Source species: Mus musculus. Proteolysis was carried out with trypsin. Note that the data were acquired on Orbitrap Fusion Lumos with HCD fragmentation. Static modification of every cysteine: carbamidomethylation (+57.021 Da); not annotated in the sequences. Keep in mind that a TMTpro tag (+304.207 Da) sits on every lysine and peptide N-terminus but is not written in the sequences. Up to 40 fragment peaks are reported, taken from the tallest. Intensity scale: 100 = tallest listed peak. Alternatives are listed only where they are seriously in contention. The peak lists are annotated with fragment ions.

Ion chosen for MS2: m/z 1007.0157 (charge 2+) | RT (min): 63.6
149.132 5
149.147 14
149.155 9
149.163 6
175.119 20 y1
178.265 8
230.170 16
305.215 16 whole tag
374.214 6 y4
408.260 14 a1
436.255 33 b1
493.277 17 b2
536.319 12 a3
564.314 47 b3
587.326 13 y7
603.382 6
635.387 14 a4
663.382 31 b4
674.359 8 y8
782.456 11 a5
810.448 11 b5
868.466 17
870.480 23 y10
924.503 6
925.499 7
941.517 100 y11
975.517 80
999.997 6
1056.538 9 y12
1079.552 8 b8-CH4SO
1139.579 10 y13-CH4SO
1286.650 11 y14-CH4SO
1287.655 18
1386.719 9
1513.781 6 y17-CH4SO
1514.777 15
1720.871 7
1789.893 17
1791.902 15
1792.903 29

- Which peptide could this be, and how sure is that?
  MGAVFM[Oxidation]DAPVSGGVGAAR, 0.99

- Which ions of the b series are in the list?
  b1, b2, b3, b4 and b5.

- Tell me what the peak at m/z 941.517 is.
  The ion y11 gives the peak at m/z 941.517; it corresponds to the last 11 residues (APVSGGVGAAR), charge 1+.